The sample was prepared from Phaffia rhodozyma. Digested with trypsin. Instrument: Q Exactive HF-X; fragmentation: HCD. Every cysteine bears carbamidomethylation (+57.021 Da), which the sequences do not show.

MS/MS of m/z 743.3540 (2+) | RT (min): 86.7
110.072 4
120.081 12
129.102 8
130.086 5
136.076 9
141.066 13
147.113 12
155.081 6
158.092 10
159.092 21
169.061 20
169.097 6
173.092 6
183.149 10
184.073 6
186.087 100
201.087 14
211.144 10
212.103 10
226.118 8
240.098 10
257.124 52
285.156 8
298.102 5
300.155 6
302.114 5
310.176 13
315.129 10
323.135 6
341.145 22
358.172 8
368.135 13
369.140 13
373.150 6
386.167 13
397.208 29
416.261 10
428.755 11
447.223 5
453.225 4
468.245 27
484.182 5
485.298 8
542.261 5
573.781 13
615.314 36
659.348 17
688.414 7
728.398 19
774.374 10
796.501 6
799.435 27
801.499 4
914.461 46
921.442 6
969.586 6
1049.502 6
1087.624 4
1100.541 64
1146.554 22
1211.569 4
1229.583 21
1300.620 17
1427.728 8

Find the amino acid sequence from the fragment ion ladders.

Charge 2+ and m/z 743.3540 put the neutral mass of the precursor at 1484.693 Da.

y ions in order from the C-terminus, measured from water plus a proton (19.018):
y1 147.113: +128.095 = K
y2 310.176: +163.063 = Y
y3 397.208: +87.032 = S
y4 468.245: +71.037 = A
y5 615.314: +147.069 = F
y6 728.398: +113.084 = L/I
y7 799.435: +71.037 = A
y8 914.461: +115.026 = D
y9 1100.541: +186.080 = W
y10 1229.583: +129.042 = E
y11 1300.620: +71.037 = A
Going from the last y ion to the whole peptide (MH+): 185.08 = tentatively A + N, or G + Q, order unknown

b ladder, starting at 1.007 for a proton, read from the N-terminus:
b2 186.087: +185.080 = tentatively A + N, or G + Q, order unknown
b3 257.124: +71.037 = A
b4 386.167: +129.043 = E

That gives <185.080>AEWDALFASYK; these steps do not settle the rest. L stands for leucine or isoleucine, which have the same mass.

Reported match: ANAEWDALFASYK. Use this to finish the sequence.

Gap 185.080 -> AN (185.080)
Total: 1484.694 Da calculated, 1484.693 Da from the precursor.

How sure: 99%
Ions assigned: 147.113 -> y_1 | 310.176 -> y_2 | 397.208 -> y_3 | 468.245 -> y_4 | 615.314 -> y_5 | 728.398 -> y_6 | 799.435 -> y_7 | 914.461 -> y_8 | 1100.541 -> y_9 | 1229.583 -> y_10 | 1300.620 -> y_11 | 186.087 -> b_2 | 257.124 -> b_3 | 386.167 -> b_4 | 129.102 -> y_1-18 | 130.086 -> y_1-17 | 542.261 -> y_9-17(2+) | 1211.569 -> y_10-18 | 169.061 -> b_2-17 | 240.098 -> b_3-17 | 369.140 -> b_4-17 | 158.092 -> a_2 | 358.172 -> a_4 | 173.092 -> int(AE-28) | 201.087 -> int(AE) | 300.155 -> int(DAL) | 302.114 -> int(WD) | 315.129 -> int(NAE) | 373.150 -> int(WDA) | 447.223 -> int(DALF) | 120.081 -> Imm-F | 136.076 -> Imm-Y | 159.092 -> Imm-W